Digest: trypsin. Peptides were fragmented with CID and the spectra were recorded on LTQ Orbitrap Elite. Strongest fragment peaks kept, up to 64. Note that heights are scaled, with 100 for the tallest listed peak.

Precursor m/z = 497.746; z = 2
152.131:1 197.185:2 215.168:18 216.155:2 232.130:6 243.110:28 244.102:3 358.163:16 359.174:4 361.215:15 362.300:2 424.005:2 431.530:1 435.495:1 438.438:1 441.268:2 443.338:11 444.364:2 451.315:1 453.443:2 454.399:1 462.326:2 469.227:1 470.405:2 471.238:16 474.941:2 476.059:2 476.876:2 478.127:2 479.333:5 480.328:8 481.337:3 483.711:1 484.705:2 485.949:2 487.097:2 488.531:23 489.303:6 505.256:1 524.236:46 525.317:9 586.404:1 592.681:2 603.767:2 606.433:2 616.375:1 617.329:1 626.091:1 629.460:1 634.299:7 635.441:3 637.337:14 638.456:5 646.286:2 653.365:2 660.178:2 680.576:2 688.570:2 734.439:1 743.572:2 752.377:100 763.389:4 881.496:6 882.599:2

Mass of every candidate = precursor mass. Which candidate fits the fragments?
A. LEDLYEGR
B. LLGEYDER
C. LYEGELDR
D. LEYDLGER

A; LEDLYEGR.

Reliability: near certain, 98%
Matched peaks:
- y6+, 752.377
- y4+, 524.236
- b3+, 358.163
- b4+, 471.238
- y5+, 637.337
- b5+, 634.299